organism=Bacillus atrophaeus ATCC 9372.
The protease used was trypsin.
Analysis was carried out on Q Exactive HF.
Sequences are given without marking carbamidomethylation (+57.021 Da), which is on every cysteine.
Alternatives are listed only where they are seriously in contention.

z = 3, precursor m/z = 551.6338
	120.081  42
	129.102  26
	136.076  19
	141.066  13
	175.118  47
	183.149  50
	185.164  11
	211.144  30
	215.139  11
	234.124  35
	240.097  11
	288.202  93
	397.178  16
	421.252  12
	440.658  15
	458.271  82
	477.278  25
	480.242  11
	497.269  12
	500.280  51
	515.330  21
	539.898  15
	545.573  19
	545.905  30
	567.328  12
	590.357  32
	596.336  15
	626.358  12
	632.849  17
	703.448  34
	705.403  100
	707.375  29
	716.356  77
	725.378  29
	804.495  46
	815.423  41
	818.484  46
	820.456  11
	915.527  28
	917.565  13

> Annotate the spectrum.
175.12  y1 +R
288.20  y2 +I
500.28  y4 +PD
716.36  y6 +SE
815.42  y7 +V
497.27  b5
596.34  b6 +V
725.38  b7 +E
480.24  b5-NH3
707.38  b7-H2O
820.46  b8-H2O

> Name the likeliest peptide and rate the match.
#1 QGTPLVEIVSEPDIR (near certain)